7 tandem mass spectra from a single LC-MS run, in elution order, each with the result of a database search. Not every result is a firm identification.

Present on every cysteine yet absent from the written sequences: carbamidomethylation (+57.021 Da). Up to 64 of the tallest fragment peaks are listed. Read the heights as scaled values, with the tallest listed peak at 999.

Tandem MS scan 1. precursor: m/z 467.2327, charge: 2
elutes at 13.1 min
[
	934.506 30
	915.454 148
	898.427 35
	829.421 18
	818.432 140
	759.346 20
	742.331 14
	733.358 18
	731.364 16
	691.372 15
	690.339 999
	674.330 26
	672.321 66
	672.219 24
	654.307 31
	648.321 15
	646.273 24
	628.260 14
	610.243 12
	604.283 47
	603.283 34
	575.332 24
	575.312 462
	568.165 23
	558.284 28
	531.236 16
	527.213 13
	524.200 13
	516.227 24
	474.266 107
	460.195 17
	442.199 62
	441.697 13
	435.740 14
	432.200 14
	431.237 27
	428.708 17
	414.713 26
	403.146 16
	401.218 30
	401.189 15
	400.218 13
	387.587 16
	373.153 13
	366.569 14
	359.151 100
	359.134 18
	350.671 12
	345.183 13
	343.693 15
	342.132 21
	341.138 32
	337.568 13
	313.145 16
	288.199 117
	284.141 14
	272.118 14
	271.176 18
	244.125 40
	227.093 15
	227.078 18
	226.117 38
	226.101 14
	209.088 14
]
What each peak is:
  288.199 y2
  474.266 y4
  575.312 y5
  690.339 y6
  818.432 y7
  244.125 b2
  359.151 b3
  460.195 b4
  646.273 b6
  759.346 b7
  271.176 y2-NH3
  400.218 y3-NH3
  558.284 y5-NH3
  672.321 y6-H2O
  226.117 b2-H2O
  341.138 b3-H2O
  342.132 b3-NH3
  442.199 b4-H2O
  628.260 b6-H2O
  742.331 b7-NH3
  403.146 internal DTGE
Proposed sequence: DKDTGELR [0.99]
Elemental formula: C37H64N12O16 | Precursor mass error: -5.9 ppm | Bonds covered: 6 of 7

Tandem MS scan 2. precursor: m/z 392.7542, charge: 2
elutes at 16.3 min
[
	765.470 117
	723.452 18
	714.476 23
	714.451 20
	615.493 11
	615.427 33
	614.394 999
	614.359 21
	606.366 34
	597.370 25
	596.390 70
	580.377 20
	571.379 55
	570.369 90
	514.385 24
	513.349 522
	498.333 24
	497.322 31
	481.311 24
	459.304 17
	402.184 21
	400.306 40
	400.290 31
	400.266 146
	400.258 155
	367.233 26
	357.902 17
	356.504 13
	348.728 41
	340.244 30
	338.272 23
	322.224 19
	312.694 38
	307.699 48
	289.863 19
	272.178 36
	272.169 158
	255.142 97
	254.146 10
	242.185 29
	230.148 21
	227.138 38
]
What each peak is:
  272.169 y2
  400.266 y3
  614.394 y5
  307.699 y5²⁺
  513.349 b5
  255.142 y2-NH3
  596.390 y5-H2O
  597.370 y5-NH3
  348.728 y6-NH3²⁺
  254.146 b3-H2O
  367.233 b4-H2O
  242.185 internal LK
Proposed sequence: AVTLKPR [0.80]

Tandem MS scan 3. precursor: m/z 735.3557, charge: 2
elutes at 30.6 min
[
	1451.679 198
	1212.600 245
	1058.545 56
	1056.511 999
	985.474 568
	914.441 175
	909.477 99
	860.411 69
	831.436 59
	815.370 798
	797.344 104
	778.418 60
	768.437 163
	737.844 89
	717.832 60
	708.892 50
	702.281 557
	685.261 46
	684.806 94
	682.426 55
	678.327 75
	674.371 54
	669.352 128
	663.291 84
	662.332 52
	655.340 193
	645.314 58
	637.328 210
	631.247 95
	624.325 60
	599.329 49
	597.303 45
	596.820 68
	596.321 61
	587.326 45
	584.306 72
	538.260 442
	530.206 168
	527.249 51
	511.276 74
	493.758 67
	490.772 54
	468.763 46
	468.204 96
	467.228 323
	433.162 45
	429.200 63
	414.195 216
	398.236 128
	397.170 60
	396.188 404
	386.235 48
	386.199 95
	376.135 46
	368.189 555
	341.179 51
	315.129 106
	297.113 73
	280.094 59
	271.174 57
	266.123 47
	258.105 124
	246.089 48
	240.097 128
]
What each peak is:
  530.206 y4
  631.247 y5
  702.281 y6
  815.370 y7
  914.441 y8
  985.474 y9
  1056.511 y10
  1212.600 y12
  258.105 b2
  315.129 b3
  414.195 b4
  655.340 b7
  768.437 b8
  685.261 y6-NH3
  662.332 y13-NH3²⁺
  240.097 b2-H2O
  396.188 b4-H2O
  397.170 b4-NH3
  467.228 b5-H2O
  468.204 b5-NH3
  538.260 b6-H2O
  637.328 b7-H2O
  386.199 a4
  246.089 internal NM
Proposed sequence: EQGVAAVIATHNME [0.99]
Elemental formula: C61H100N18O22S | Precursor mass error: -0.8 ppm | Bonds covered: 9 of 13

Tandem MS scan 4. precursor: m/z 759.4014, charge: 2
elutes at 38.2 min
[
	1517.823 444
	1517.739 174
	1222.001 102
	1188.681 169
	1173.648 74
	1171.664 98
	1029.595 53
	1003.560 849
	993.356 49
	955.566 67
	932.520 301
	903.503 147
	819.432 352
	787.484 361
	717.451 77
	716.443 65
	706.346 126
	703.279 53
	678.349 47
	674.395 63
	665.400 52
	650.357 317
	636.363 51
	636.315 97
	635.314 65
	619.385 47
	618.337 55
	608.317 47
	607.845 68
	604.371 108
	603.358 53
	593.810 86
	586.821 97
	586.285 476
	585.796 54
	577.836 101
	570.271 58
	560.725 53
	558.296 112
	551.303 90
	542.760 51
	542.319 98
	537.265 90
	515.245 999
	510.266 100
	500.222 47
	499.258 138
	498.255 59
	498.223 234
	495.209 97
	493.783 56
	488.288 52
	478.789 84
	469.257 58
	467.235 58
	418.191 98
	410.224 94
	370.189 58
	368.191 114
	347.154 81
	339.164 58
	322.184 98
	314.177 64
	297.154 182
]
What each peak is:
  347.154 y3
  418.191 y4
  515.245 y5
  586.285 y6
  498.255 b5
  635.314 b6
  706.346 b7
  819.432 b8
  410.224 b8²⁺
  932.520 b9
  1003.560 b10
  1171.664 b12
  650.357 b13²⁺
  498.223 y5-NH3
  297.154 internal PAQ
  368.191 internal APAQ
  603.358 internal PAIHAL
Proposed sequence: TDPAIHALLAPAQAE [0.99]
Elemental formula: C67H108N18O22 | Precursor mass error: -0.2 ppm | Bonds covered: 9 of 14

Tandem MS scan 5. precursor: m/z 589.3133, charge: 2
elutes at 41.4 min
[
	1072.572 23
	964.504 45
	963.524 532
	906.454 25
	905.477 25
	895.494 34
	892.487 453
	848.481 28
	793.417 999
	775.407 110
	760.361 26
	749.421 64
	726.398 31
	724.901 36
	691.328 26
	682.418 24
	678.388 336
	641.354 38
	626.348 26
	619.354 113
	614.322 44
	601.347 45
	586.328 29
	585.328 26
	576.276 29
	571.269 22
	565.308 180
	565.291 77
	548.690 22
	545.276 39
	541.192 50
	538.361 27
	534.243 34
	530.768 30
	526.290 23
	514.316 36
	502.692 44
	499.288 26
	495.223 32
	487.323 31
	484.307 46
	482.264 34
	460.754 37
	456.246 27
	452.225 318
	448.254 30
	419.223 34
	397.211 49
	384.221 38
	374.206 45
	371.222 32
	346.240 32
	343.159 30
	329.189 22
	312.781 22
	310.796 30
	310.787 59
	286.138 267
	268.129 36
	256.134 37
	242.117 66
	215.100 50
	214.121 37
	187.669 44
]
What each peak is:
  452.225 y3
  565.308 y4
  678.388 y5
  793.417 y6
  397.211 y6²⁺
  892.487 y7
  963.524 y8
  482.264 y8²⁺
  215.100 b2
  286.138 b3
  726.398 b7
  775.407 y6-H2O
  268.129 b3-H2O
  456.246 internal DLLN
Proposed sequence: DVAVDLLNYR [0.99]
Elemental formula: C52H84N14O17 | Precursor mass error: -1.6 ppm | Bonds covered: 6 of 9

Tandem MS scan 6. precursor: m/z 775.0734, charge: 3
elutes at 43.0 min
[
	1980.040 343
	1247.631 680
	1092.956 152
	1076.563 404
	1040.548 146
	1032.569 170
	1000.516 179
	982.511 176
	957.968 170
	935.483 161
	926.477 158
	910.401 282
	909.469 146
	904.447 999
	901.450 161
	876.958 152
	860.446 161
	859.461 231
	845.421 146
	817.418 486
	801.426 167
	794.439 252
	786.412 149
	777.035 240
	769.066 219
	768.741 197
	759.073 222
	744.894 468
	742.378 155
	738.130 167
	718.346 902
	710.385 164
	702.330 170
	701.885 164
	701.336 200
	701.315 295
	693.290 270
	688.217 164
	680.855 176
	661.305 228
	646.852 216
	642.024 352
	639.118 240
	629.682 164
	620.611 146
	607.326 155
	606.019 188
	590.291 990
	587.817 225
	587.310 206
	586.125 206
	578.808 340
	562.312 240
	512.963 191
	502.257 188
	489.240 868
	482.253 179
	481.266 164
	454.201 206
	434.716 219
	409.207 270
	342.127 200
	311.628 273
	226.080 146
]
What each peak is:
  489.240 y4
  590.291 y5
  718.346 y6
  817.418 y7
  409.207 y7²⁺
  904.447 y8
  502.257 y9²⁺
  1247.631 y11
  680.855 y12²⁺
  1040.548 y19²⁺
  482.253 b9²⁺
  1076.563 b10
  587.310 b11²⁺
  710.385 b13²⁺
  701.315 y6-NH3
  982.511 y18-NH3²⁺
  226.080 b2-H2O
  845.421 b8-NH3
  578.808 b11-NH3²⁺
  701.885 b13-NH3²⁺
  744.894 b14-H2O²⁺
  794.439 b15-H2O²⁺
  909.469 b17-NH3²⁺
  769.066 p-H2O³⁺
  587.817 b11²⁺+i
Proposed sequence: Q[Deamidated]NVITAHPTIPFVSVQTGEQR [0.45]; QN[Deamidated]VITAHPTIPFVSVQTGEQR [0.45]

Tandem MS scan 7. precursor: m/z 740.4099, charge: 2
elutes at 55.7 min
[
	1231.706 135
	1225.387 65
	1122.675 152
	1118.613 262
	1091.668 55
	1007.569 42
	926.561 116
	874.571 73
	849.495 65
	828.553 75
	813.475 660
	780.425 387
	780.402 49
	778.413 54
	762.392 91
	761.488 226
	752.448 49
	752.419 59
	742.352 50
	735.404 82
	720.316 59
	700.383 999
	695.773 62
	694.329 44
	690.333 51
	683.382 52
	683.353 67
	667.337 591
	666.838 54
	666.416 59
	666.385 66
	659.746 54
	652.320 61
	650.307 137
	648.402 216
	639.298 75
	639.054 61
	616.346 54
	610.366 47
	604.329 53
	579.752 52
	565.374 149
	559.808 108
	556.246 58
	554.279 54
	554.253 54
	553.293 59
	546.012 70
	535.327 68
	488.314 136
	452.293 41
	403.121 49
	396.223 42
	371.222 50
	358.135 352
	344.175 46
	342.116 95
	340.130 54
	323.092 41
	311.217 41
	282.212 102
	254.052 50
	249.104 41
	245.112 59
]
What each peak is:
  249.104 y2
  700.383 y6
  813.475 y7
  926.561 y8
  1122.675 y10
  358.135 b4
  554.253 b6
  667.337 b7
  780.425 b8
  1118.613 b11
  1231.706 b12
  683.353 y6-NH3
  340.130 b4-H2O
  650.307 b7-NH3
  648.402 internal PVILPQ
Proposed sequence: NGGEPVILPQLLTE [0.90]
Elemental formula: C66H110N16O22 | Precursor mass error: +4.9 ppm | Bonds covered: 6 of 13

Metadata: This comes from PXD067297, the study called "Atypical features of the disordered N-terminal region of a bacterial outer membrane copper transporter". Taxon: Caulobacter vibrioides NA1000. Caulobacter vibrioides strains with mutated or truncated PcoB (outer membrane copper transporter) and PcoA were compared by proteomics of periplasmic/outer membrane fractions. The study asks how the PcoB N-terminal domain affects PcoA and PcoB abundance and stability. The sample: strain: NA1000; medium: PYE. The digesting enzyme was trypsin. The mass spectrometer used for acquisition was timsTOF Pro.